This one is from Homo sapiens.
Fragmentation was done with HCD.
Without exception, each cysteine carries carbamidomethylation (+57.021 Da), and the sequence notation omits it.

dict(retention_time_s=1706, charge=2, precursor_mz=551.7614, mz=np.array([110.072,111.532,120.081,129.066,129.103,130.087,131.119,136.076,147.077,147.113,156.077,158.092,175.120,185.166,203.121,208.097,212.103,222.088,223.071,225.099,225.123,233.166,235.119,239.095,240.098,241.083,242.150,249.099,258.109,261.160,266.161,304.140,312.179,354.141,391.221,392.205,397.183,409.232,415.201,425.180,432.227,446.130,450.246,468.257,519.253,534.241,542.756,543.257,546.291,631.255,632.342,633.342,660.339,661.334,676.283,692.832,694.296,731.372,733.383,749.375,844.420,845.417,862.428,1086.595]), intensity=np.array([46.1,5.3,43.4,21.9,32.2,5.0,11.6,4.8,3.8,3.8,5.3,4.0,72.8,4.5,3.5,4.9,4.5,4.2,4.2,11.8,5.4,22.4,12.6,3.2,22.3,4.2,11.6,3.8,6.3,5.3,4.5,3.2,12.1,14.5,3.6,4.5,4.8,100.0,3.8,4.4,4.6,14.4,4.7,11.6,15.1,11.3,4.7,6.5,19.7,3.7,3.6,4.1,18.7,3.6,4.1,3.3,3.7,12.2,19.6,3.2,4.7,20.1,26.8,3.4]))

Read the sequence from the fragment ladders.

Charge 2+ and m/z 551.7614 put the neutral mass of the precursor at 1101.508 Da.

y ions: C-terminus first, starting mass water plus a proton (19.018):
y1 175.120: +156.102 = R
y2 312.179: +137.059 = H
y3 409.232: +97.053 = P
y4 546.291: +137.059 = H
y5 660.339: +114.048 = N
y6 731.372: +71.033 = A
y7 845.417: +114.045 = N
Beyond the last y ion, up to the whole peptide (MH+): 257.10 = perhaps A + W, or C(+57.02) + P, or E + Q (order unknown)

From the N-terminus, the b series, with one proton (1.007) as its origin:
b2 258.109: +257.102 = perhaps A + W, or C(+57.02) + P, or E + Q (order unknown)
b(n) 694.296: +436.187 = a gap, left open
From: last b ion; to: whole peptide (MH+ - H2O); difference: 390.21 = a gap, left open

Combined: <257.102>NANHPHR. These steps give only the mass of each gap.

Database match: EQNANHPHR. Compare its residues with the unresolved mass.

EQ accounts for the 257.102 gap (calc. 257.101).
Its calculated mass is 1101.506 Da, and the precursor gives 1101.508.

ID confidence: very strong, 99%
Interpreted peaks:
* 110.072 = imm(H)
* 158.092 = y1-NH3
* 175.120 = y1
* 235.119 = internal HP
* 240.098 = b2-H2O
* 241.083 = b2-NH3
* 258.109 = b2
* 312.179 = y2
* 354.141 = b3-H2O
* 391.221 = y3-H2O
* 392.205 = y3-NH3
* 409.232 = y3
* 425.180 = b4-H2O
* 542.756 = precursor-H2O^2
* 546.291 = y4
* 660.339 = y5
* 676.283 = b6-H2O
* 694.296 = b6
* 731.372 = y6
* 845.417 = y7